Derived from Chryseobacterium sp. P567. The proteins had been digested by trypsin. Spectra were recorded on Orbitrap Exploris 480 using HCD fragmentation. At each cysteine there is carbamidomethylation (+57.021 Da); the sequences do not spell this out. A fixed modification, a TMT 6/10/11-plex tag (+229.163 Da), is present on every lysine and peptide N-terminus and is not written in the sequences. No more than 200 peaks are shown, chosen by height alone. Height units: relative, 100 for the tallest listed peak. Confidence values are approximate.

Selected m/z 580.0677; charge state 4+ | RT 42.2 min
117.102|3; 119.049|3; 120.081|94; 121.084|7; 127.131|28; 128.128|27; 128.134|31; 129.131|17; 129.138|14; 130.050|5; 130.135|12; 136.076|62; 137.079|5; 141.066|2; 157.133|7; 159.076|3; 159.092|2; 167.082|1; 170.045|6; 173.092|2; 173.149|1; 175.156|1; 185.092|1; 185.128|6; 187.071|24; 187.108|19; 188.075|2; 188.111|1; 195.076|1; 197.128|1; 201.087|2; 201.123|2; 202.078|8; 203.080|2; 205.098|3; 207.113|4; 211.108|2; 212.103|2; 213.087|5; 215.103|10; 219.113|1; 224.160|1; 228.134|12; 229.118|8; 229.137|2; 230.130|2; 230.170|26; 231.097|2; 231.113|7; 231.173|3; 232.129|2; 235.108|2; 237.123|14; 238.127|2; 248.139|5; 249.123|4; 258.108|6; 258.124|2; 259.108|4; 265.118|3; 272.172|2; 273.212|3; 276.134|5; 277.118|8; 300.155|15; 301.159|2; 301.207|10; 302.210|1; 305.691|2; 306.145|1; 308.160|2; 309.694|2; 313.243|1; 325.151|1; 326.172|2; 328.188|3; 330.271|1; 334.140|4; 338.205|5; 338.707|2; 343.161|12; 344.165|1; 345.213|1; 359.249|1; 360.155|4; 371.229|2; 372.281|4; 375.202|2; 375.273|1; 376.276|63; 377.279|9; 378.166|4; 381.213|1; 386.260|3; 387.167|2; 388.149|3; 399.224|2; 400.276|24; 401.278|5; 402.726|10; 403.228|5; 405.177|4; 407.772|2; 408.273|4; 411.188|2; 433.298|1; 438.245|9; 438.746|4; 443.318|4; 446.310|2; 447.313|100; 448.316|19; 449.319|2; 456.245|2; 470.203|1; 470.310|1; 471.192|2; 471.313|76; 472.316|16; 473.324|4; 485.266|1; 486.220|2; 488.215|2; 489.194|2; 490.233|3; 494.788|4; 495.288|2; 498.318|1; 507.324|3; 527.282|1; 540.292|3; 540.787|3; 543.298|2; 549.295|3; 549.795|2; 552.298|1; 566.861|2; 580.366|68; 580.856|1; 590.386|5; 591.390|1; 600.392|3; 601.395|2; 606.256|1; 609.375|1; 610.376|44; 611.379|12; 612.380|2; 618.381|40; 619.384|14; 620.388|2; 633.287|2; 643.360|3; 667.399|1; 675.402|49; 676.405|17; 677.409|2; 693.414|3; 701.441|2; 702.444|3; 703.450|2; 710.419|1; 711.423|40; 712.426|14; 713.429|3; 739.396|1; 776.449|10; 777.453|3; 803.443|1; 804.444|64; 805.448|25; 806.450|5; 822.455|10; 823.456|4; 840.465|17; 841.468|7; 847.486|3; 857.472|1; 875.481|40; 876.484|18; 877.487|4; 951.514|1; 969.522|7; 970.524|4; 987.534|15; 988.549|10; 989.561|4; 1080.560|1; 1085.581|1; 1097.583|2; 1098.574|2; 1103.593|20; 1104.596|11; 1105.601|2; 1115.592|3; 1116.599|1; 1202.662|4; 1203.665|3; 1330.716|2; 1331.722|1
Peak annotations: 376.276 y1 +K | 447.313 y2 +A | 224.160 y2++ | 610.376 y3 +Y | 305.691 y3++ | 711.423 y4 +T | 301.207 b1 +A | 400.276 b2 +V | 471.313 b3 +A | 618.381 b4 +F | 675.402 b5 +G | 804.444 b6 +E | 875.481 b7 +A | 1103.593 b9 +LD | 359.249 y1-NH3 | 693.414 y4-H2O | 857.472 b7-H2O | 1085.581 b9-H2O | 273.212 a1 | 372.281 a2 | 443.318 a3 | 590.386 a4 | 776.449 a6 | 847.486 a7 | 157.133 int. AL-CO | 159.076 int. GE-CO | 173.092 int. EA-CO | 185.128 int. AL | 187.071 int. GE | 201.087 int. EA | 201.123 int. LD-CO | 205.098 int. FG | 207.113 int. YA-CO | 219.113 int. AF | 229.118 int. LD | 235.108 int. YA | 237.123 int. TY-CO | 248.139 int. QF-CO | 258.108 int. GEA | 265.118 int. TY | 276.134 int. QF | 300.155 int. ALD | 334.140 int. FGE | 375.202 int. VAFG | 405.177 int. AFGE | 120.081 Imm-F | 136.076 Imm-Y | 230.170 intact tag | 127.131 reporter ion | 128.128 reporter ion | 128.134 reporter ion | 129.131 reporter ion | 129.138 reporter ion | 130.135 reporter ion | 121.084 Imm-F M+1 | 137.079 Imm-Y M+1 | 188.075 int. GE M+1 | 231.173 intact tag M+1 | 238.127 int. TY-CO M+1 | 301.159 int. ALD M+1 | 302.210 b1 M+1 | 377.279 y1 M+1 | 401.278 b2 M+1 | 448.316 y2 M+1 | 449.319 y2 M+2 | 472.316 b3 M+1 | 473.324 b3 M+2 | 591.390 a4 M+1 | 611.379 y3 M+1 | 612.380 y3 M+2 | 619.384 b4 M+1 | 620.388 b4 M+2 | 676.405 b5 M+1 | 677.409 b5 M+2 | 712.426 y4 M+1 | 713.429 y4 M+2 | 777.453 a6 M+1 | 805.448 b6 M+1 | 806.450 b6 M+2 | 876.484 b7 M+1 | 877.487 b7 M+2 | 1104.596 b9 M+1 | 1105.601 b9 M+2
Best candidate: AVAFGEALDDQFLTYAK
Match probability: 0.99
Modifications: only the fixed ones; Backbone bonds with an ion: 12 of 16